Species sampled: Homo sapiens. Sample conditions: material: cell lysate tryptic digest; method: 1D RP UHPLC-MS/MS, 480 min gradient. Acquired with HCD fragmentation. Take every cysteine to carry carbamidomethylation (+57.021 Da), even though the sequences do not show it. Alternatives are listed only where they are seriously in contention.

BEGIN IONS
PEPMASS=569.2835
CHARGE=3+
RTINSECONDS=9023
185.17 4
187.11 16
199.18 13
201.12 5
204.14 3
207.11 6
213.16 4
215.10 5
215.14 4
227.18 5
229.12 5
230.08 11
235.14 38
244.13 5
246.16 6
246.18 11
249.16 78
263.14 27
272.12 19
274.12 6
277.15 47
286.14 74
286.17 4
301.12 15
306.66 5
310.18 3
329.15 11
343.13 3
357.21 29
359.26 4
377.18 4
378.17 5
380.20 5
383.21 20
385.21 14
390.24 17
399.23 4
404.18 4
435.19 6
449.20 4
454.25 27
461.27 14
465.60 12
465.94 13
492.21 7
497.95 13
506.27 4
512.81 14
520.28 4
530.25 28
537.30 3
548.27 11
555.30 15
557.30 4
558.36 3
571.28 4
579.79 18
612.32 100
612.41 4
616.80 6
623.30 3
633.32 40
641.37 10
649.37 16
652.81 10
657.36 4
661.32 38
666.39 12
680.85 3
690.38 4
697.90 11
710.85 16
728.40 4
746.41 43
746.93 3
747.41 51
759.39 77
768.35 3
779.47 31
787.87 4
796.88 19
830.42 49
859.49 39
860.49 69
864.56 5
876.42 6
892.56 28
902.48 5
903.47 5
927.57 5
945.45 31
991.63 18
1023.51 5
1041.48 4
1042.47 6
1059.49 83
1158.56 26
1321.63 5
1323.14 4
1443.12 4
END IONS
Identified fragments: 612.32 = y6, 1059.49 = y10, 759.39 = y7, 286.14 = b3, 830.42 = y8, 661.32 = y12 2+, 235.14 = internal-VY-CO, 945.45 = y9, 357.21 = a4, 530.25 = y10 2+, 454.25 = y4, 263.14 = internal-VY, 1158.56 = y11, 383.21 = y3, 796.88 = y15 2+, 272.12 = internal-GDV, 579.79 = y11 2+, 187.11 = internal-DV-CO, 710.85 = y13 2+, 555.30 = y5, 301.12 = internal-NDA, 385.21 = b4, 230.08 = internal-ND, 548.27 = b5, 329.15 = internal-VND, 652.81 = y12-NH3 2+, 492.21 = internal-YVND, 876.42 = b8, 246.16 = y2, 1042.47 = y10-NH3, 435.19 = internal-GDVY, 306.66 = y6 2+, 380.20 = y7 2+, 378.17 = internal-DVY, 1321.63 = y12, 215.10 = internal-DV, 377.18 = internal-YVN, 1041.48 = y10-H2O, 787.87 = y15-H2O 2+, 571.28 = y11-NH3 2+, 768.35 = y14 2+
ID: LGDVYVNDAFGTAHRA
Reliability: confident
Formula: C75H112N22O24 | Theoretical neutral mass: 1704.8220 Da | Precursor error: +3.9 ppm | Share of listed intensity explained: 54% | Residues the ladder does not order: R15-A16